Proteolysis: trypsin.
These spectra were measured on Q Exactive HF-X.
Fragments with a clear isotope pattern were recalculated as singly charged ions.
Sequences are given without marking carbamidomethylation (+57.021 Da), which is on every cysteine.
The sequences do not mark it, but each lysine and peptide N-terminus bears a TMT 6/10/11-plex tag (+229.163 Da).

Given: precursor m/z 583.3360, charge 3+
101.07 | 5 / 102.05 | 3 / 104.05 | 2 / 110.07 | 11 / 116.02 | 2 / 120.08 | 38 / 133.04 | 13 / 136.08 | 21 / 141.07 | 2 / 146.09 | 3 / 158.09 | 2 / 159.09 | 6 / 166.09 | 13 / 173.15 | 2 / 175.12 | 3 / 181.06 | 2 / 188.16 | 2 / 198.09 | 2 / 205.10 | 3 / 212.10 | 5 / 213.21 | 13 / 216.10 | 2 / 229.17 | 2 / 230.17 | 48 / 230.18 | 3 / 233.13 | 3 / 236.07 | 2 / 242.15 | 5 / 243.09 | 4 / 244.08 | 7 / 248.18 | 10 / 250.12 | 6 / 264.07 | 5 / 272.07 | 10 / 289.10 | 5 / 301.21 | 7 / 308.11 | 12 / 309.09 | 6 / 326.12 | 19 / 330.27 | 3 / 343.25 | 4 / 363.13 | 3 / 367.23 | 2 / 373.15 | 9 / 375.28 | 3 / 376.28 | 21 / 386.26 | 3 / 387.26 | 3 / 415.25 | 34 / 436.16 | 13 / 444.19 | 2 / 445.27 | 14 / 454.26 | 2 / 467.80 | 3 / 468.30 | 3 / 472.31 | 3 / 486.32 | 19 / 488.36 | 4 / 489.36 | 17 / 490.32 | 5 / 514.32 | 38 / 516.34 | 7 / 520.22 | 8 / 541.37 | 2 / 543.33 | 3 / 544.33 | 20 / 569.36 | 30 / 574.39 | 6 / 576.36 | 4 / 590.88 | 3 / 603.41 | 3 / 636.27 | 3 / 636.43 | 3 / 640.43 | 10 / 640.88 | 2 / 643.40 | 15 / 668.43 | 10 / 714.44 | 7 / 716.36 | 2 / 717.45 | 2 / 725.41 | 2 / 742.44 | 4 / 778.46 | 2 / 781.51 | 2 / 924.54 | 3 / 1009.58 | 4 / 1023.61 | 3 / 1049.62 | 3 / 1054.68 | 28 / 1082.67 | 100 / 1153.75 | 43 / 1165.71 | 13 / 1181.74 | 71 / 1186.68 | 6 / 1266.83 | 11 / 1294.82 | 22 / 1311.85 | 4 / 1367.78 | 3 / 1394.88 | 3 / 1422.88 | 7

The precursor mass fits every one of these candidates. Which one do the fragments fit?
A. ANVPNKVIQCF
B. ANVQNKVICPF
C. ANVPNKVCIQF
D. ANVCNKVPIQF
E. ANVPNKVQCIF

It is A, ANVPNKVIQCF.

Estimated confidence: near certain, 99%
Peak assignments: Q immonium (101.07) | F immonium (120.08) | C(cam) immonium (133.04) | y1+ (166.09) | tag ion (230.17) | b1+ (301.21) | y2-H2O+ (308.11) | y2+ (326.12) | a2+ (387.26) | b2+ (415.25) | y3-H2O+ (436.16) | a3+ (486.32) | b3+ (514.32) | internal PNK (569.36) | internal VPNK (668.43) | b5+ (725.41) | internal PNKVI (781.51) | a6+ (1054.68) | b6+ (1082.67) | a7+ (1153.75) | b7+ (1181.74) | a8+ (1266.83) | b8+ (1294.82) | a9+ (1394.88) | b9+ (1422.88)